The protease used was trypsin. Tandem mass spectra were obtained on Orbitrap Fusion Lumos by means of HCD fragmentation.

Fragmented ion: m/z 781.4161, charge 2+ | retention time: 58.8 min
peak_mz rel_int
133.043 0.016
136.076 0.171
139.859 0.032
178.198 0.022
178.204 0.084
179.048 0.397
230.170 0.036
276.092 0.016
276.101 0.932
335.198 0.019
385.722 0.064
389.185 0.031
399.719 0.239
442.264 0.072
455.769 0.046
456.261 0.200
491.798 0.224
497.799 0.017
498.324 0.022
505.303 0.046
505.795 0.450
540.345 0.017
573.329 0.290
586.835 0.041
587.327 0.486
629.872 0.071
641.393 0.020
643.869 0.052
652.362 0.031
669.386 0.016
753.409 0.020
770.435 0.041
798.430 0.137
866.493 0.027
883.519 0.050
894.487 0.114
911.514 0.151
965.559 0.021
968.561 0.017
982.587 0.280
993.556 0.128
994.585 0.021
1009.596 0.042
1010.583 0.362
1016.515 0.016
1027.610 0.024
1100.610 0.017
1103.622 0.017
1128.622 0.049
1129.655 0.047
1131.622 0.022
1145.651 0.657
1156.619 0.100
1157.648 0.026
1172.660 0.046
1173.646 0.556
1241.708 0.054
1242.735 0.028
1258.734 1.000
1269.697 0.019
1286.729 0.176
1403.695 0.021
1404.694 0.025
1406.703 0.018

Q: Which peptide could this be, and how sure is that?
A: (tmt)-GPREEIVYLPC(cam), confident, 99%

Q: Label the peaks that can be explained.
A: 179.048 (y1), 276.101 (y2), 389.185 (y3), 540.345 (b3), 669.386 (b4), 798.430 (b5), 399.719 (b5²⁺), 911.514 (b6), 456.261 (b6²⁺), 1010.583 (b7), 505.795 (b7²⁺), 1173.646 (b8), 587.327 (b8²⁺), 1286.729 (b9), 643.869 (b9²⁺), 652.362 (b4-NH3), 894.487 (b6-NH3), 993.556 (b7-NH3), 1156.619 (b8-NH3), 1269.697 (b9-NH3), 641.393 (a4), 770.435 (a5), 883.519 (a6), 982.587 (a7), 1145.651 (a8), 1258.734 (a9), 133.043 (imm. C(cam)), 136.076 (imm. Y), 230.170 (cleaved tag)